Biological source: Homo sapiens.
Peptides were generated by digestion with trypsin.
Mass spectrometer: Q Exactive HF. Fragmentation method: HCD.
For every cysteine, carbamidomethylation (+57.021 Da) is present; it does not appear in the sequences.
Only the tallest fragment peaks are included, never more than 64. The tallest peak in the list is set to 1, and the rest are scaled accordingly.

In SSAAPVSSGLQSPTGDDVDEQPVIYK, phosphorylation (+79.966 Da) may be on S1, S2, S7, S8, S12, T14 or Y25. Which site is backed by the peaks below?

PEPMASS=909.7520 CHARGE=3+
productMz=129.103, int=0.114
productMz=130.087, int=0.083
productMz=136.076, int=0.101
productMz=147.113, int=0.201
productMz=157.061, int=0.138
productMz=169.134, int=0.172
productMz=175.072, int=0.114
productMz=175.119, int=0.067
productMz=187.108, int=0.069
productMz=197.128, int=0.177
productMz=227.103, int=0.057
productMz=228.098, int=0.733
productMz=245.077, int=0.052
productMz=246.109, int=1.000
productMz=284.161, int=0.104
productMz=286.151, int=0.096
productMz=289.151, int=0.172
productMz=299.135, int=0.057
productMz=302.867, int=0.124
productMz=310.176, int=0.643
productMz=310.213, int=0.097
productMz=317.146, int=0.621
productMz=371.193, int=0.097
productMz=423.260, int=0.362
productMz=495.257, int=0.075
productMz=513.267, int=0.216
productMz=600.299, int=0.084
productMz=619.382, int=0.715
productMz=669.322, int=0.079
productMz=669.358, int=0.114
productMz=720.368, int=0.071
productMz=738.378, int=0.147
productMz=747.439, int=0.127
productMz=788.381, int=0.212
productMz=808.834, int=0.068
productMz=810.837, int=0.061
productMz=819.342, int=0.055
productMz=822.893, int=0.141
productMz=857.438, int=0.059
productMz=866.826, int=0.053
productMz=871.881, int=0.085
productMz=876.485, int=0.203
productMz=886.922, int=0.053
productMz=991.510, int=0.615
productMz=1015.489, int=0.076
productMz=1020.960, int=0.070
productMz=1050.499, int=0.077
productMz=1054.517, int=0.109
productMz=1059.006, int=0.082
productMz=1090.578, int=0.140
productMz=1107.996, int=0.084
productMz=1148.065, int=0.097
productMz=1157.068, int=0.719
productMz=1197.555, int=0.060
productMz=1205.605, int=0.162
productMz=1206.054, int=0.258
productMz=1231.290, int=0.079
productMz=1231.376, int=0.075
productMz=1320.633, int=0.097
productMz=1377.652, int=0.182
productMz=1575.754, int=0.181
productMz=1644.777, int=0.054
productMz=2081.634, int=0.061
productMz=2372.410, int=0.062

Take y(14)++ at 788.381 and y(14) at 1575.754: this evidence fits S12 and not T14. A modification at S12 accounts for b(10) at 857.438, y(15)++ at 871.881 and y(18)++ at 1020.960, whereas one at S8 does not. Fits S12, not S7: b(7) at 600.299, y(15)++ at 871.881 and y(18)++ at 1020.960. It sits on S12: SSAAPVSSGLQS(+79.97)PTGDDVDEQPVIYK.

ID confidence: high
Fragment matches: 129.103 is y(1)-H2O | 130.087 is y(1)-NH3 | 136.076 is imm. Y | 147.113 is y(1) | 157.061 is b(2)-H2O | 169.134 is internal PV-CO | 175.072 is b(2) | 187.108 is internal VS | 197.128 is internal PV | 228.098 is b(3)-H2O | 245.077 is internal DE | 246.109 is b(3) | 284.161 is internal PVS | 289.151 is a(4) | 299.135 is b(4)-H2O | 310.176 is y(2) | 310.213 is internal PVI | 317.146 is b(4) | 371.193 is internal PVSS | 423.260 is y(3) | 495.257 is b(6)-H2O | 513.267 is b(6) | 600.299 is b(7) | 619.382 is y(5) | 669.322 is b(8)-H2O | 747.439 is y(6) | 788.381 is y(14)++ | 822.893 is y(15)-H3PO4++ | 857.438 is b(10) | 871.881 is y(15)++ | 876.485 is y(7) | 886.922 is y(16)-H3PO4++ | 991.510 is y(8) | 1015.489 is y(19)-H3PO4++ | 1020.960 is y(18)++ | 1054.517 is b(12)-H3PO4 | 1059.006 is y(20)-H3PO4++ | 1090.578 is y(9) | 1107.996 is y(20)++ | 1157.068 is y(22)-H3PO4++ | 1205.605 is y(10) | 1206.054 is y(22)++ | 1320.633 is y(11) | 1377.652 is y(12) | 1575.754 is y(14) | 1644.777 is y(15)-H3PO4